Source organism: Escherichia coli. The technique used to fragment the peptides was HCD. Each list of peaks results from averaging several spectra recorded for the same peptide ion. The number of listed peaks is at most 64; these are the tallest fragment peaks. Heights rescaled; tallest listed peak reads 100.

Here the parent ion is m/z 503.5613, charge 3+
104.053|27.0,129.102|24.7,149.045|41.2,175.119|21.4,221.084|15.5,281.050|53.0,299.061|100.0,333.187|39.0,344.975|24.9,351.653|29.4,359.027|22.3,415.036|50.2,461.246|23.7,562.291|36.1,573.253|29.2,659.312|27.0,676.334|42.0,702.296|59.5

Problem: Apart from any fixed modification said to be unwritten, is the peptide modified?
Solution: Yes. Modification entry: carbamidomethylation on C1.

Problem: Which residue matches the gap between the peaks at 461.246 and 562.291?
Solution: The difference is 101.045, which corresponds to threonine (T), residue mass 101.048.

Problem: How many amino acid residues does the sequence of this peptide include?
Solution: 12 residues in total.

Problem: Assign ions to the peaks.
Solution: 175.119 (y1 +R) | 333.187 (y3 +TG) | 461.246 (y4 +Q) | 562.291 (y5 +T) | 676.334 (y6 +N) | 573.253 (b4) | 702.296 (b5 +E) | 351.653 (b5++) | 659.312 (y6-NH3) | 104.053 (M immonium)

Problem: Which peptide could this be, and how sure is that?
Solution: C(+57.02)RQQEMNTQTGR [confident]